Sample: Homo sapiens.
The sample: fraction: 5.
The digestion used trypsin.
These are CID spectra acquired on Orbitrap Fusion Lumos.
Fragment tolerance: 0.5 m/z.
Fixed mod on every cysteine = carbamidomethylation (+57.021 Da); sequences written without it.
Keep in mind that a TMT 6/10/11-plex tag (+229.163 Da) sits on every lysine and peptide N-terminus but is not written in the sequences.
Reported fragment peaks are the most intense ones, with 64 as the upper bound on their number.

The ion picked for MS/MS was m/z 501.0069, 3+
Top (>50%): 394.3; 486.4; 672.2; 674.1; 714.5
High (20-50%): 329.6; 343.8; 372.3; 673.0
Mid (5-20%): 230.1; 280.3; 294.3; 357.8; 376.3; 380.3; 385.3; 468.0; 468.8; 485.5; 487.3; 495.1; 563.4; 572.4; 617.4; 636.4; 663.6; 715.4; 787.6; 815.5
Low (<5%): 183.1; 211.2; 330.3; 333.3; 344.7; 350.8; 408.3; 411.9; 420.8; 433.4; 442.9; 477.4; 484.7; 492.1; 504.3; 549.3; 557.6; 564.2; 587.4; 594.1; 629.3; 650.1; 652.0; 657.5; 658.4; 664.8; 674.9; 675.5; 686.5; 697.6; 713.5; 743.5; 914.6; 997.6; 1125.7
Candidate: KVTPLQK
Assignment confidence: very strong
Error: -1.3 ppm | Matched intensity: 49% | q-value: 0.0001 | Source protein: FAST kinase domain-containing protein 4 (TBRG4, Q969Z0) | Taxon: Homo sapiens | Neutral mass: 1499.999 Da | Stretches of unproven order: none
Annotation: b(1)++ at 294.3, b(2)++ at 343.8, y(4)++ at 357.8, y(1) at 376.3, b(3)++ at 394.3, y(5)++ at 408.3, y(2)-H2O at 486.4, y(2)-H2O isotope at 487.3, p-H2O+++ at 495.1, y(2) at 504.3, b(6)++ at 563.4, b(1) at 587.4, y(3) at 617.4, b(2) at 686.5, y(4) at 714.5, y(4) isotope at 715.4, b(3) at 787.6, y(5) at 815.5, y(6) at 914.6